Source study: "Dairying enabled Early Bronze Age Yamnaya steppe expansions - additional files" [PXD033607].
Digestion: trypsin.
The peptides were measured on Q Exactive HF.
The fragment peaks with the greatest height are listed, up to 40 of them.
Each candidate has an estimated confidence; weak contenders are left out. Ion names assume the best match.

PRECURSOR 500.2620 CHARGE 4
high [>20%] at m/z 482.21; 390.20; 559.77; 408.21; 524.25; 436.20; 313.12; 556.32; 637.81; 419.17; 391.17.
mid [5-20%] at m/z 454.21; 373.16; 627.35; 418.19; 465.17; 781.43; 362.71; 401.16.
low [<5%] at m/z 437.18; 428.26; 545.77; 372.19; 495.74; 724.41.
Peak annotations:
  362.71 y8++
  428.26 y4
  495.74 b10++
  524.25 b11++
  556.32 y6
  559.77 b12++
  627.35 y7
  637.81 b14++
  724.41 y8
  781.43 y9
Leading candidate: HGSRGEP[Oxidation]GPVGAVGPAGAVGPR
Confidence: outside chance